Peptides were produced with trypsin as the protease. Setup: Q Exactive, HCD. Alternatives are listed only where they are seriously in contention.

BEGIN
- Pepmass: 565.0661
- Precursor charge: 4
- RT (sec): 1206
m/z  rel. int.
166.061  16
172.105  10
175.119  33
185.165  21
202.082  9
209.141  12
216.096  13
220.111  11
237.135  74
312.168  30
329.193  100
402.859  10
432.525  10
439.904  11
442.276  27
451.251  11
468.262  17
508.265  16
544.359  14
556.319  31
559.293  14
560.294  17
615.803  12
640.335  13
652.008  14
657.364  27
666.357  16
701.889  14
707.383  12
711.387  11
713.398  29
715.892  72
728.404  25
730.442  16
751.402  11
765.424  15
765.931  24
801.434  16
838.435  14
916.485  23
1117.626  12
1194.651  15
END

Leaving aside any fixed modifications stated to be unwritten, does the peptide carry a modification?
Modifications to report: none.

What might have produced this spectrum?
VHTSKGDLPREPLVATNLPGR, probability 0.99

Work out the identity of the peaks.
y_1 175.119; y_3 329.193; y_4 442.276; y_5 556.319; y_6 657.364; y_7 728.404; b_2 237.135; b_8 838.435; b_12(3+) 439.904; b_13(2+) 715.892; b_14(2+) 765.424; y_3-17 312.168; y_6-17 640.335; y_13-17(2+) 701.889; b_13-17(2+) 707.383; a_2 209.141; int(TN) 216.096; b_14(2+) isotope 765.931

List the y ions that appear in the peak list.
y1, y3, y4, y5, y6 and y7.

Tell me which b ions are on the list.
b2, b8, b12, b13 and b14.